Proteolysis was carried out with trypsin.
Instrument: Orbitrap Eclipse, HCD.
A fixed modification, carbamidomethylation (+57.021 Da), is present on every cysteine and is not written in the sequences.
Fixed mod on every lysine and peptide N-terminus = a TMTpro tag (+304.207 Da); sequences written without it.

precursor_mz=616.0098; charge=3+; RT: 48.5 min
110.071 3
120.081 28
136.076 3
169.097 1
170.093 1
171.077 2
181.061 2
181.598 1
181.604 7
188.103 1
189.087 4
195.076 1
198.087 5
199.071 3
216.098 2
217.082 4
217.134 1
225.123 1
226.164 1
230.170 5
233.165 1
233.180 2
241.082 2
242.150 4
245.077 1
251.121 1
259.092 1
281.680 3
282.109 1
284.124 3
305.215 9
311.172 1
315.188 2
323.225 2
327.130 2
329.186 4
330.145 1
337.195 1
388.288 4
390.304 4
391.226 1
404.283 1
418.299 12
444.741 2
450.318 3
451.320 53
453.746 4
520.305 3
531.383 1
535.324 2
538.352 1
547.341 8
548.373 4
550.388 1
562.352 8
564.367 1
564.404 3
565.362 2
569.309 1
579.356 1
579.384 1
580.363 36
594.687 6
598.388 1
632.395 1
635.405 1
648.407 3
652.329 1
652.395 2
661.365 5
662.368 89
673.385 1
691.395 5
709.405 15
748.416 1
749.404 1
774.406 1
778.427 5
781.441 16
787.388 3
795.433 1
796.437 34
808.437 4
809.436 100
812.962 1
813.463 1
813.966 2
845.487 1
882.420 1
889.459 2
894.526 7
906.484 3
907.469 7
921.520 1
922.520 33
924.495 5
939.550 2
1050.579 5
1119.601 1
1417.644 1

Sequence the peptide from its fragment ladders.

The precursor at m/z 616.0098 with charge 3+ has a neutral mass of 1845.008 Da.

Beginning at water plus a proton (19.018), read the y ions from the C-terminus:
y1 451.320: +432.302 = K(+304.21)
y2 580.363: +129.043 = E
y3 709.405: +129.042 = E
y4 796.437: +87.032 = S
y5 924.495: +128.058 = Q
Mass difference, last y ion to MH+: 921.52 = a gap that this step does not resolve

b-ion ladder, read starting at the N-terminus, from a single proton (1.007):
b1 418.299: +417.292 = L/I with the terminal +304.21
b2 547.341: +129.042 = E
b3 662.368: +115.027 = D
b4 809.436: +147.068 = F
b5 922.520: +113.084 = L/I
b6 1050.579: +128.059 = Q

The peptide IEDFLQSEEK is the match, with a theoretical mass of 1845.002 Da. The ladders do not distinguish L from I.

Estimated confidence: 99%
Identified fragments:
120.081  Imm-F
188.103  QS-CO internal
189.087  SE-CO internal
198.087  QS-H2O internal
199.071  SE-H2O internal
216.098  QS internal
217.082  SE internal
226.164  y1^2
241.082  EE-H2O internal
242.150  LQ internal
245.077  ED internal
259.092  EE internal
281.680  y2-H2O^2
305.215  cleaved tag
390.304  a1
418.299  b1
451.320  y1
453.746  y5-H2O^2
547.341  b2
562.352  y2-H2O
580.363  y2
662.368  b3
691.395  y3-H2O
709.405  y3
778.427  y4-H2O
781.441  a4
796.437  y4
809.436  b4
894.526  a5
906.484  y5-H2O
907.469  y5-NH3
922.520  b5
924.495  y5
1050.579  b6
1119.601  b7-H2O